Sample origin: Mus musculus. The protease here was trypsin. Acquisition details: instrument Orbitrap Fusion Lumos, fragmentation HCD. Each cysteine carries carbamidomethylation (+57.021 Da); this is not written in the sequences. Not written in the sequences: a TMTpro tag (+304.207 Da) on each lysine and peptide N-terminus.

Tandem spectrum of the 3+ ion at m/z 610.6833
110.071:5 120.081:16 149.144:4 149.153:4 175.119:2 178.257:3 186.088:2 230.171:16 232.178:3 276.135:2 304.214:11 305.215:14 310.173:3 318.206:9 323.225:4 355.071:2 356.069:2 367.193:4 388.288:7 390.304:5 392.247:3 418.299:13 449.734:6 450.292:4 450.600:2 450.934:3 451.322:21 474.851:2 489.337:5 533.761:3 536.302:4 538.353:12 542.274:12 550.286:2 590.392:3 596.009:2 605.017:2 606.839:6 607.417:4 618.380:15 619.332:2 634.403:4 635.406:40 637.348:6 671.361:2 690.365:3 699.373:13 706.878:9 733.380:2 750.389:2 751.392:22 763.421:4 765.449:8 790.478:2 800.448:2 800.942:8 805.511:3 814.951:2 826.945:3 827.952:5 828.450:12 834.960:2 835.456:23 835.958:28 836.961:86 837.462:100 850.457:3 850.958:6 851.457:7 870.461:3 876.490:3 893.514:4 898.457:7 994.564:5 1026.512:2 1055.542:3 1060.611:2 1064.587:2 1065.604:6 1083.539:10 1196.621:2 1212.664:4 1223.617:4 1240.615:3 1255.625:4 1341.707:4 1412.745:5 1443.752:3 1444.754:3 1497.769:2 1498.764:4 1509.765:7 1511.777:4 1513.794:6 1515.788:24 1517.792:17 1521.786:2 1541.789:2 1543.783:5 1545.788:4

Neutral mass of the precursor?
1829.028 Da, calculated as (m/z − 1.00728) × 3.

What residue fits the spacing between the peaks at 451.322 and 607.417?
A residue mass of 156.101, that of arginine (R), matches the observed gap of 156.095.

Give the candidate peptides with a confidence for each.
1. LAEFATGNDRK, probability 0.99

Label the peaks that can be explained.
120.08 immonium F, 304.21 y2++, 305.22 intact tag, 390.30 a1+, 418.30 b1+, 451.32 y1+, 489.34 b2+, 590.39 a3+, 605.02 precursor-NH3+++, 606.84 y8++, 607.42 y2+, 618.38 b3+, 671.36 y9++, 690.37 b10++, 706.88 y10++, 765.45 b4+, 876.49 y5-NH3+, 893.51 y5+, 994.56 b7+, 1065.60 y7+, 1212.66 y8+, 1223.62 b9+, 1341.71 y9+, 1412.75 y10+

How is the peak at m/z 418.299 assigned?
The ion b1+ accounts for m/z 418.299: the first residue (L), charge 1+.